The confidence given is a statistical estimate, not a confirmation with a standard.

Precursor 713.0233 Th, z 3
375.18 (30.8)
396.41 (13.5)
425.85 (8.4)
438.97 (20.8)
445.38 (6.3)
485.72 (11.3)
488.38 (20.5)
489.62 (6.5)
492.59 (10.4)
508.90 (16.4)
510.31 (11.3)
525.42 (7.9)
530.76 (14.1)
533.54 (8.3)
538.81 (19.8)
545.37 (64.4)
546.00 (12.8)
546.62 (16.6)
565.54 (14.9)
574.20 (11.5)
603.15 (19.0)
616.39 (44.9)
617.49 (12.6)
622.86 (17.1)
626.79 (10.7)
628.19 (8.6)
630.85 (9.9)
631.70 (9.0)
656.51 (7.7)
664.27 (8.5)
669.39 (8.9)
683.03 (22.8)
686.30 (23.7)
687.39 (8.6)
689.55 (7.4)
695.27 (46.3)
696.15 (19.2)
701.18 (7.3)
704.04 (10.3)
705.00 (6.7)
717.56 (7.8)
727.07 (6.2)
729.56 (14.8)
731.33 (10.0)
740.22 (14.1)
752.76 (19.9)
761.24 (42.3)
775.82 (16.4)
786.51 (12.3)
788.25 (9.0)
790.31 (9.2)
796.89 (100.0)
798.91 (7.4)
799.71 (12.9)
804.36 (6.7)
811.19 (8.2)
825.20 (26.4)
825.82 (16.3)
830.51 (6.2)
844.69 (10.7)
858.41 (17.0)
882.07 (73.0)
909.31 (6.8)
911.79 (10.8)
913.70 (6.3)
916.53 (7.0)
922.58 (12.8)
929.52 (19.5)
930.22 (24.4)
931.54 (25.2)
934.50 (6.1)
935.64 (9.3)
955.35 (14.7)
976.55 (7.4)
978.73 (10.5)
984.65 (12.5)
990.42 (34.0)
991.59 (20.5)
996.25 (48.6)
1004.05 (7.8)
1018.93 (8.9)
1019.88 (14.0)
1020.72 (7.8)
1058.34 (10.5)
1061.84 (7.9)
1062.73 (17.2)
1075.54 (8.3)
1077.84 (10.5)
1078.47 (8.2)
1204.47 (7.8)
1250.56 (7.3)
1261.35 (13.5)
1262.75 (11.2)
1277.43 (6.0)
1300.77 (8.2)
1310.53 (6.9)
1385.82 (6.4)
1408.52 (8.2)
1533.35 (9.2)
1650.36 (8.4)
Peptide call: INDTNGAGDAFAGGFLAGLVEK
Confidence in the match: 99%
Modified residues: none
Error: -0.3 ppm
Explained intensity: 47%
Backbone bonds with an ion: 16 of 21
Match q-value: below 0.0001
Ion assignments:
y3 375.18
y4 488.38
y5 545.37
y6 616.39
y7 729.56
y8^2 438.97
y10 990.42
y17^2 790.31
y20^2 955.35
b7 686.30
b9 858.41
b10 929.52
b11^2 538.81
b12^2 574.20
b13 1204.47
b16^2 761.24
b17^2 796.89
b19^2 882.07
b20^2 931.54
b21^2 996.25
y9-NH3 916.53
y13-NH3 1262.75
y15-H2O^2 717.56
b20-H2O^2 922.58
y6 iso1 617.49
b7 iso1 687.39
y10 iso1 991.59

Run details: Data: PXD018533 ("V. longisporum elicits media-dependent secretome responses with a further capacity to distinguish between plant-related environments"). In terms of species, the sample is from Verticillium longisporum. Recorded for this sample: strain: Vl43; material: culture supernatant (exoproteome); medium: simulated xylem medium; time: 4 days in test medium after 4 days pre-culture. The protease used was trypsin. Spectra were recorded on LTQ Orbitrap Velos using CID fragmentation. Fragment masses are of low resolution, good to about 0.5 m/z.